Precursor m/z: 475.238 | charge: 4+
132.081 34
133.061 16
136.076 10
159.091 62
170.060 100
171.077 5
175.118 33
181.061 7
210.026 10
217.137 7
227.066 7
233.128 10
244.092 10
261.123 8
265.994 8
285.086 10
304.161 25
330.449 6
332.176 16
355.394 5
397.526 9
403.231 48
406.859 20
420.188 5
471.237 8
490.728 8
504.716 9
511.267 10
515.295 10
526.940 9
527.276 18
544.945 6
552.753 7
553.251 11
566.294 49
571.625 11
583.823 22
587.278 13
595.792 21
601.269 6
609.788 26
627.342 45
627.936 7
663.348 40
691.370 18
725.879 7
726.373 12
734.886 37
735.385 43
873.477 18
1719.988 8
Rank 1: WDQSQSHRPLPYVER
Posterior probability: 99%
Modified residues: none
Matched intensity: 61%
Bonds covered: 11 of 14
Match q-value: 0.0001
Residues whose order the peaks leave open: W1-Q3, P9-L10
Fragment matches:
132.081 34 unknown
133.061 16 unknown
136.076 10 imm(Y)
159.091 62 imm(W)
170.060 100 unknown
171.077 5 unknown
175.118 33 y1
181.061 7 unknown
210.026 10 unknown
217.137 7 unknown
227.066 7 unknown
233.128 10 int PY-28
244.092 10 int DQ
261.123 8 int PY
265.994 8 unknown
285.086 10 unknown
304.161 25 y2
330.449 6 unknown
332.176 16 y5^2
355.394 5 unknown
397.526 9 unknown
403.231 48 y3
406.859 20 unknown
420.188 5 unknown
471.237 8 unknown
490.728 8 unknown
504.716 9 b8-17^2
511.267 10 unknown
515.295 10 y8^2
526.940 9 unknown
527.276 18 unknown
544.945 6 unknown
552.753 7 b9-18^2
553.251 11 b9-17^2
566.294 49 y4
571.625 11 unknown
583.823 22 y9^2
587.278 13 unknown
595.792 21 unknown
601.269 6 unknown
609.788 26 b10-17^2
627.342 45 y10^2
627.936 7 unknown
663.348 40 y5
691.370 18 y11^2
725.879 7 y12-18^2
726.373 12 y12-17^2
734.886 37 y12^2
735.385 43 y12^2+i
873.477 18 y7
1719.988 8 unknown

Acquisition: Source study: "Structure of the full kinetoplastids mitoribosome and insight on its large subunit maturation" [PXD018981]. Organisms in this study: Leishmania tarentolae and Trypanosoma cruzi cruzi. The sample was digested using trypsin. Instrument = Q Exactive.